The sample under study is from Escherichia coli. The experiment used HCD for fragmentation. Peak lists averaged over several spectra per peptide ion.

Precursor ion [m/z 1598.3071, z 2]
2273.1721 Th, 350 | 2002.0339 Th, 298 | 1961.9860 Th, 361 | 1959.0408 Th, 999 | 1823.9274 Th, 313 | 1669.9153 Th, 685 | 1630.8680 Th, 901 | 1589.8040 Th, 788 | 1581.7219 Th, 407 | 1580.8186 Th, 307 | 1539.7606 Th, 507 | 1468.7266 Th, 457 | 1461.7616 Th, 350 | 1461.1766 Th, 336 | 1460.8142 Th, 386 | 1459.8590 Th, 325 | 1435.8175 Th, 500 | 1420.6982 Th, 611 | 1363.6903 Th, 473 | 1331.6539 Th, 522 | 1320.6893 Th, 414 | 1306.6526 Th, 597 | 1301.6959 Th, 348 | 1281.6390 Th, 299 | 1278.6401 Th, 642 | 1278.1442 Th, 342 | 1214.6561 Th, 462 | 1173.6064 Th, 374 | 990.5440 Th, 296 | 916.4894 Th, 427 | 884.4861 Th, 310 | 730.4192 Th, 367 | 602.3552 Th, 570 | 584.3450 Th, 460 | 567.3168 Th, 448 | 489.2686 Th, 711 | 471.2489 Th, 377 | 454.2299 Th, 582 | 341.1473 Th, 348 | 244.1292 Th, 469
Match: SGVINLGPADSTFLANVAHSAEQWQLNVEK (prob. 0.90)
Calculated mass: 3194.5996 Da
Backbone bonds with an ion: 13 of 29
Residues whose order the peaks leave open: S1-V3, I4-N5, P8-L14, A15-V17, S20-A21, E22-Q23, N27-K30
Ions assigned:
489.2686 y4+
602.3552 y5+
730.4192 y6+
916.4894 y7+
1173.6064 y9+
1331.6539 y11+
1468.7266 y12+
1539.7606 y13+
1823.9274 y16+
1278.1442 y23++
1306.6526 y24++
244.1292 b3+
471.2489 b5+
584.3450 b6+
454.2299 b5-NH3+
567.3168 b6-NH3+
1589.8040 prec-NH3++
341.1473 int(GPAD)
1278.6401 y23++ isotope